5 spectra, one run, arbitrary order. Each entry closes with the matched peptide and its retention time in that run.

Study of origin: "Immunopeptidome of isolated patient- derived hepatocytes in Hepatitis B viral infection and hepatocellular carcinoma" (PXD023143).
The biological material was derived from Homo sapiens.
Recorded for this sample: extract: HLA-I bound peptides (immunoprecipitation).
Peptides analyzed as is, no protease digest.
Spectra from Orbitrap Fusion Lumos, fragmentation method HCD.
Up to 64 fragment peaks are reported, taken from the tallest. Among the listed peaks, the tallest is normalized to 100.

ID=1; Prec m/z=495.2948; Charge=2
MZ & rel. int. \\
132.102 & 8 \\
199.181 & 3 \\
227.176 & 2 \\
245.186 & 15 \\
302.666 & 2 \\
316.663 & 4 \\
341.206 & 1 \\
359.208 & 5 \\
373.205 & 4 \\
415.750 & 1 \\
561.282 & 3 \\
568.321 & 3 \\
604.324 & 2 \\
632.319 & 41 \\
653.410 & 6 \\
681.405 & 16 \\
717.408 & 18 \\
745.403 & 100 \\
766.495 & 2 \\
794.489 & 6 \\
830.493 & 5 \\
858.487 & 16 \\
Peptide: M(+15.99)RSLGALLL (very strong)
Fragment assignments:
132.102	y1
245.186	y2
561.282	b5
632.319	b6
316.663	b6^2+
745.403	b7
373.205	b7^2+
858.487	b8
227.176	y2-H2O
568.321	b6-CH4SO
681.405	b7-CH4SO
794.489	b8-CH4SO
604.324	a6
717.408	a7
830.493	a8
RT: 73.6 min

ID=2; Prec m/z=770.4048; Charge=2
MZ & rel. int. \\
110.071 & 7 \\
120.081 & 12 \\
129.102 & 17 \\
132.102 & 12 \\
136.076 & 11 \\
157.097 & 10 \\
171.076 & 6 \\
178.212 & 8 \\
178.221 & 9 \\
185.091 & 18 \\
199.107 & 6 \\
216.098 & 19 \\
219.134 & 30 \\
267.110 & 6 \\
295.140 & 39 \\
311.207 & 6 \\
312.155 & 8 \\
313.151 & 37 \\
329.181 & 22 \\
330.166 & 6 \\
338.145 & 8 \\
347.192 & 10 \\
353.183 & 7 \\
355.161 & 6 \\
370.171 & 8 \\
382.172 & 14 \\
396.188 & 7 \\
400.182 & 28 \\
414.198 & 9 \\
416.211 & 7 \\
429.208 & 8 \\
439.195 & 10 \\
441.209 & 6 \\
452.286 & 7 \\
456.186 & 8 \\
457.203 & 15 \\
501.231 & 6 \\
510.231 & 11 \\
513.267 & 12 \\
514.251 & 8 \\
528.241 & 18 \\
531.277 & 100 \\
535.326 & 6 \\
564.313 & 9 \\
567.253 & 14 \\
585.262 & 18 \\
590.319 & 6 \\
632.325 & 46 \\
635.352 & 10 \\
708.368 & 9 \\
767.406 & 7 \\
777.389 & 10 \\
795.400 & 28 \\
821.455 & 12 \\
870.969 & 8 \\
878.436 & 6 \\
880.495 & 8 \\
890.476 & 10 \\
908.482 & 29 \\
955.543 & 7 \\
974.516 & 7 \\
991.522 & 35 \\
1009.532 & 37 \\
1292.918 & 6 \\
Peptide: SPSGGAAGPLLTPSQSL (strong)
Fragment assignments:
132.102	y1
219.134	y2
347.192	y3
531.277	y5
632.325	y6
955.543	y9
185.091	b2
457.203	b6
528.241	b7
585.262	b8
795.400	b10
908.482	b11
1009.532	b12
329.181	y3-H2O
330.166	y3-NH3
416.211	y4-H2O
513.267	y5-H2O
514.251	y5-NH3
439.195	b6-H2O
510.231	b7-H2O
567.253	b8-H2O
777.389	b10-H2O
890.476	b11-H2O
991.522	b12-H2O
157.097	a2
429.208	a6
767.406	a10
199.107	int TP
216.098	int SQ
295.140	int PSQ-H2O
313.151	int PSQ
370.171	int PSGGA
400.182	int PSQS
414.198	int TPSQ
441.209	int PSGGAA
RT: 70.2 min

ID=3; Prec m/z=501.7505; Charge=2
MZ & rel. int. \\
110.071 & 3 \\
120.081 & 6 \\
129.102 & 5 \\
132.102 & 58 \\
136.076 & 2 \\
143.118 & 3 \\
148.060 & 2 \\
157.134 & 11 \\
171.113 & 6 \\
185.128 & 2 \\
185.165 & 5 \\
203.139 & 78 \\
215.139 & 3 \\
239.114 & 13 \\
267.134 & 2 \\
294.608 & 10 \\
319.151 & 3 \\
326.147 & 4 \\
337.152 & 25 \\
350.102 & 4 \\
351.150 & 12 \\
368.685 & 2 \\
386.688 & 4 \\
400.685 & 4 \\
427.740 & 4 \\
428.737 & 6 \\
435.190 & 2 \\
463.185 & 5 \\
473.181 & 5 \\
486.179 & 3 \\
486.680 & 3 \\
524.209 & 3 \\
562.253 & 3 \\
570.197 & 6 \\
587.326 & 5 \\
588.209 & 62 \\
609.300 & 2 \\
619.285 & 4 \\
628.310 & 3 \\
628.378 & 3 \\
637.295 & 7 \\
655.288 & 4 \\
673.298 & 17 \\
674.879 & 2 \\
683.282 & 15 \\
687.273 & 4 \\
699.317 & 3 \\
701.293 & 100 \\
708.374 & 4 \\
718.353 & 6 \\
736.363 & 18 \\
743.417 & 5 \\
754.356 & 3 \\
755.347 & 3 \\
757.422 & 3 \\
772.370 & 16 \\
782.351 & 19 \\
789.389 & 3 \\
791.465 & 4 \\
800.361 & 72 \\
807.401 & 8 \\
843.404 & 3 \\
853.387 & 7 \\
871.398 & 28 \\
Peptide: THSM(+15.99)DLVAL (very strong)
Fragment assignments:
132.102	y1
203.139	y2
239.114	b2
326.147	b3
473.181	b4
588.209	b5
294.608	b5^2+
701.293	b6
351.150	b6^2+
800.361	b7
400.685	b7^2+
871.398	b8
185.128	y2-H2O
524.209	b5-CH4SO
570.197	b5-H2O
637.295	b6-CH4SO
683.282	b6-H2O
736.363	b7-CH4SO
782.351	b7-H2O
807.401	b8-CH4SO
853.387	b8-H2O
673.298	a6
772.370	a7
843.404	a8
143.118	int VA-CO
171.113	int VA
350.102	int SM(+15.99)D
463.185	int SM(+15.99)DL
110.071	imm(H)
RT: 55.7 min

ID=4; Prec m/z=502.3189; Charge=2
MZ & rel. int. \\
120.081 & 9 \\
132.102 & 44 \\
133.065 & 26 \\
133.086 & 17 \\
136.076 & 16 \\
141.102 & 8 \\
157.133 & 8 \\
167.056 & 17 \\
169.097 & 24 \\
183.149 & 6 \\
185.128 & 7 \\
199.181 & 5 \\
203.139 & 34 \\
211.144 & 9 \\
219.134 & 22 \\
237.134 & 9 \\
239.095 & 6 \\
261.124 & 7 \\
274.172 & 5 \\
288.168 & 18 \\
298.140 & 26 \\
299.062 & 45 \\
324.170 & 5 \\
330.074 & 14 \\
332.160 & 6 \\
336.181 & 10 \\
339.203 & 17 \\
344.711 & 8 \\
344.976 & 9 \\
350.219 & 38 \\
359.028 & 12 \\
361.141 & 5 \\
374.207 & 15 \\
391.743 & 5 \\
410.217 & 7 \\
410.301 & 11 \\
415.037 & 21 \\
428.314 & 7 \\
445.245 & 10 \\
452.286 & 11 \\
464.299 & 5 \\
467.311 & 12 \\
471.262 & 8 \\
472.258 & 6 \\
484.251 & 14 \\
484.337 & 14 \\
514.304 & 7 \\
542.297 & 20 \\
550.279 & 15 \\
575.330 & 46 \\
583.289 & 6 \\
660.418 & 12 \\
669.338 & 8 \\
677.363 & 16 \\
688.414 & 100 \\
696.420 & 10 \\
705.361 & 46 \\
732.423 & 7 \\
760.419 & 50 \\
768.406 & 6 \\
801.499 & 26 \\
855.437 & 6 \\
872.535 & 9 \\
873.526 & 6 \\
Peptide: VHLPQIIAL (very strong)
Fragment assignments:
132.102	y1
203.139	y2
237.134	b2
350.219	b3
575.330	b5
288.168	b5^2+
688.414	b6
344.711	b6^2+
801.499	b7
872.535	b8
185.128	y2-H2O
660.418	a6
339.203	int LPQ
452.286	int LPQI
RT: 81.6 min

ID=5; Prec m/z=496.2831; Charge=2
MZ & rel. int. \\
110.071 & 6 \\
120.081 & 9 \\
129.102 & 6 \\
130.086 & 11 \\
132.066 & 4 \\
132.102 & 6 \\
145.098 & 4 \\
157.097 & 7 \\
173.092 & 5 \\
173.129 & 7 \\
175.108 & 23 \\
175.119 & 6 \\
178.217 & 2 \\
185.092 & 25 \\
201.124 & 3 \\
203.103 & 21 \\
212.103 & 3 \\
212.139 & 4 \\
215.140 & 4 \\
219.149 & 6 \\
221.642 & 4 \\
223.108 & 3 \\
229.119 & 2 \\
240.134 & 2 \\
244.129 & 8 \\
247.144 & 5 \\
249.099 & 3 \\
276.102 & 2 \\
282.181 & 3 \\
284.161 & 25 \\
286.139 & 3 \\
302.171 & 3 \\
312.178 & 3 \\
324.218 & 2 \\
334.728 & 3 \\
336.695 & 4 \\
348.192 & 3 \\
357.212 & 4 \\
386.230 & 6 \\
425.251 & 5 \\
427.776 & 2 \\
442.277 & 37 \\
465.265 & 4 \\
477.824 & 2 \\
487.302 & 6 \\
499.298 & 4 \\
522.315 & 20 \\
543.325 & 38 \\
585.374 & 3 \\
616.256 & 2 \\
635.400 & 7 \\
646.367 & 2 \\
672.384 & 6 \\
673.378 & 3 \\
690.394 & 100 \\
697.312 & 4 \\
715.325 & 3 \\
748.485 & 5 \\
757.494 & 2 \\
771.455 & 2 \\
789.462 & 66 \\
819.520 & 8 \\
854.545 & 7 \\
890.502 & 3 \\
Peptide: TTVFTPVAR (very strong)
Fragment assignments:
175.119	y1
442.277	y4
221.642	y4^2+
543.325	y5
690.394	y6
789.462	y7
890.502	y8
203.103	b2
302.171	b3
425.251	y4-NH3
672.384	y6-H2O
336.695	y6-H2O^2+
771.455	y7-H2O
386.230	y7-H2O^2+
185.092	b2-H2O
284.161	b3-H2O
175.108	a2
173.129	int TV-CO
201.124	int TV
219.149	int VF-CO
247.144	int VF
348.192	int TVF
120.081	imm(F)
RT: 48.8 min